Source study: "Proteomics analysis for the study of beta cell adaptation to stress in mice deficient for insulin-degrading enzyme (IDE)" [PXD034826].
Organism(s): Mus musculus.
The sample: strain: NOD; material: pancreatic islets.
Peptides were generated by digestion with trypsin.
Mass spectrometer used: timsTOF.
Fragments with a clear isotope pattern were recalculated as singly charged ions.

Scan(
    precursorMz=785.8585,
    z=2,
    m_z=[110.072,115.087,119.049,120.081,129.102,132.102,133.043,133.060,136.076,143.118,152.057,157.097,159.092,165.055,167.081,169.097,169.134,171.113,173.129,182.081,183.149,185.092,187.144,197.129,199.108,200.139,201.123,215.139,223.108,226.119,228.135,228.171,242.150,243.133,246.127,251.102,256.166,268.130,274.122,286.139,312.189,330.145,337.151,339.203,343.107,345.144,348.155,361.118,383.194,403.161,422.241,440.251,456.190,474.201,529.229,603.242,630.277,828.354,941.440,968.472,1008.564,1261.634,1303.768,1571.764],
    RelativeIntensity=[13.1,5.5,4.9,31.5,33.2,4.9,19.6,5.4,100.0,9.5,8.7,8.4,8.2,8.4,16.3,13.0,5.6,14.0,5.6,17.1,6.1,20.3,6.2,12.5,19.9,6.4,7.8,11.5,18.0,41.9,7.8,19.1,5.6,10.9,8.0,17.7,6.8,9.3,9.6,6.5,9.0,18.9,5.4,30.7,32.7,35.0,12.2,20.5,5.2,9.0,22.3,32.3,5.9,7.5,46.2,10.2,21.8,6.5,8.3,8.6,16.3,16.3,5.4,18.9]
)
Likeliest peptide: ESWEAAQEAWAHR
Confidence: weak
Other candidates: none
Observed mass: 1569.702 Da
Peak assignments:
968.472,y_8
403.161,b_3
603.242,b_5
110.072,H immonium
159.092,W immonium